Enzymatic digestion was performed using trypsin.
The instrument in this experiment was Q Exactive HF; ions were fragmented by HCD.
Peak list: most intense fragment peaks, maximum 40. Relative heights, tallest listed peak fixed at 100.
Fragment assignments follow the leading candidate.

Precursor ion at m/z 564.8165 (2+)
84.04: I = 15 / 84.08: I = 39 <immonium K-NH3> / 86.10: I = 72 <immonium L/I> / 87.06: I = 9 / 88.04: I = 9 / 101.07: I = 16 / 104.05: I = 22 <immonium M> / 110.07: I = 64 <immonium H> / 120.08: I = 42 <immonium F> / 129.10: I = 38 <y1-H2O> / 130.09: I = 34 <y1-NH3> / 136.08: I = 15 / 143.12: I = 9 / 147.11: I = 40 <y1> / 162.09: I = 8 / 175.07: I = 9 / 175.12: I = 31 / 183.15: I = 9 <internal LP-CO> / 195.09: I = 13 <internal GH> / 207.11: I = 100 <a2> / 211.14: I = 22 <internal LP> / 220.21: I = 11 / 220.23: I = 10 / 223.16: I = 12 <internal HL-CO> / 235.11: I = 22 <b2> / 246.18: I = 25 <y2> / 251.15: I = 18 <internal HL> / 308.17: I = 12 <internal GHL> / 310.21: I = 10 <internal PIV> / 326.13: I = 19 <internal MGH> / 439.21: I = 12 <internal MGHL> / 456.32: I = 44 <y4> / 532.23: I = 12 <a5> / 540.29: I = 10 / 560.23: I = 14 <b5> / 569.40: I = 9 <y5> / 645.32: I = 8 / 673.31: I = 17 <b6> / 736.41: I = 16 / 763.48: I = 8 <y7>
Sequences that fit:
- SFMGHLPIVK 99%
Modified residues: none
Molecular formula: C53H85N13O12S
Precursor error: +2.0 ppm
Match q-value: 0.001
Neutral mass: 1127.618 Da
Peptide ends: one end was not made by the enzyme